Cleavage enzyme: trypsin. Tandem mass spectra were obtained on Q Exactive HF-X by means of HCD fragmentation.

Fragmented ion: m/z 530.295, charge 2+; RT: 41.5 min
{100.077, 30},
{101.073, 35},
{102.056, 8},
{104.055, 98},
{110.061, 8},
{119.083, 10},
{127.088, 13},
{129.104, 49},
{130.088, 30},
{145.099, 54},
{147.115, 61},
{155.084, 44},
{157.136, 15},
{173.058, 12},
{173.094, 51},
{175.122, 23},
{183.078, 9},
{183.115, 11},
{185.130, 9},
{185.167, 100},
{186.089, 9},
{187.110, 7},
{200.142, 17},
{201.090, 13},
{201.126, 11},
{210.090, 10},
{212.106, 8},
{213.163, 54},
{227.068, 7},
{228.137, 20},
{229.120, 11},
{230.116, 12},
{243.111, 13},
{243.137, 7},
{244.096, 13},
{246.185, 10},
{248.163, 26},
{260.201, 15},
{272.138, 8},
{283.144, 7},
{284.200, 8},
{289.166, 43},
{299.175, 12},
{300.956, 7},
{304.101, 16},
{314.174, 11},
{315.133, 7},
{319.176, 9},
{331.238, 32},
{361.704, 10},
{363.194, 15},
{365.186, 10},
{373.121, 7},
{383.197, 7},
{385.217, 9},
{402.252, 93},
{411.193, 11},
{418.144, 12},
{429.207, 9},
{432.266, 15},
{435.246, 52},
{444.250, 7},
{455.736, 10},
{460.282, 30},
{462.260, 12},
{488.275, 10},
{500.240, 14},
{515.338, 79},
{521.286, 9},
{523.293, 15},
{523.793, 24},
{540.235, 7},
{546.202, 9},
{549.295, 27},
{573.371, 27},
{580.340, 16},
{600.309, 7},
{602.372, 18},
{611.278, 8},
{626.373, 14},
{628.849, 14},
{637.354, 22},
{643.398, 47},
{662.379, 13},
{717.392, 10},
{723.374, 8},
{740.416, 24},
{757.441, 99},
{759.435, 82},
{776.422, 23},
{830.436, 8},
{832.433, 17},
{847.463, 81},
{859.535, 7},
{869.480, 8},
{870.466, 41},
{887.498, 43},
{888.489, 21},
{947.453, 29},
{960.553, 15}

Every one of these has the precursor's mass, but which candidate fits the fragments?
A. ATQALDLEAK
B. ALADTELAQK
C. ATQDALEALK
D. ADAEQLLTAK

C. b and y ions with a match: 7 for A, 2 for B, 10 for C and 1 for D.

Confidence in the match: firm
Annotated peaks: 101.073 (Imm-Q); 102.056 (Imm-E); 129.104 (y1-H2O+); 130.088 (y1-NH3+); 145.099 (a2+); 147.115 (y1+); 155.084 (b2-H2O+); 173.094 (b2+); 260.201 (y2+); 283.144 (b3-H2O+); 314.174 (ALE internal); 315.133 (QDA internal); 331.238 (y3+); 385.217 (ALEA internal); 429.207 (DALE internal); 435.246 (y8-H2O++); 444.250 (y8++); 460.282 (y4+); 521.286 (precursor-H2O++); 573.371 (y5+); 600.309 (b6+); 759.435 (y7+); 869.480 (y8-H2O+); 870.466 (y8-NH3+); 887.498 (y8+)
Probable second peptide in the scan: DGMNQILNR (2+), giving 173.058 (b2+); 175.122 (y1+); 289.166 (y2+); 304.101 (b3+); 402.252 (y3+); 418.144 (b4+); 515.338 (y4+); 546.202 (b5+); 643.398 (y5+); 757.441 (y6+); 888.489 (y7+)